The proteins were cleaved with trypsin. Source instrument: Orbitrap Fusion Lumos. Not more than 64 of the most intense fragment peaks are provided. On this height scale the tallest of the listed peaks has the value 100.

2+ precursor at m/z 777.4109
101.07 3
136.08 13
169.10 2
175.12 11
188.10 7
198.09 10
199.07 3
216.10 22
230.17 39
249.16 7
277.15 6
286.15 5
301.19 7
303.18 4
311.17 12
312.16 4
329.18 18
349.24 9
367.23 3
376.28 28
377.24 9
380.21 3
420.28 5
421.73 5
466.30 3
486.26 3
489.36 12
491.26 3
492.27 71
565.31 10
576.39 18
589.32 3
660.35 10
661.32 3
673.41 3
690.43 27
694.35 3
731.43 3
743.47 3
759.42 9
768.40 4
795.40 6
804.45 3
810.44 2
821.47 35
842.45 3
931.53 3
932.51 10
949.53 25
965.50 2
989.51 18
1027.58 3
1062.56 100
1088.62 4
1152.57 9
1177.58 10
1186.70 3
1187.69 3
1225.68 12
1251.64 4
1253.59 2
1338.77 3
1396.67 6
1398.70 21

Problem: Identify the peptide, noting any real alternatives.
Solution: [TMT6plex]-FDPAVTEYVQR
Est. probability: 99%

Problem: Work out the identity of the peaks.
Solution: y9 1062.56, b2 492.27, cleaved tag 230.17, b7 989.51, Y immonium 136.08, y1 175.12, y4 565.31, y10 1177.58, b4 660.35, b8 1152.57, b5 759.42, b1 377.24, a1 349.24, y6 795.40, y2-NH3 286.15, p-H2O(2+) 768.40, b9 1251.64, y2 303.18, b6-H2O 842.45, internal PAVTEY 661.32, a5 731.43, y5 694.35, b3 589.32, Q immonium 101.07, y8 965.50, internal PA 169.10

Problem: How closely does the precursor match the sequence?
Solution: Calculated m/z: 777.4117; error: -1.0 ppm.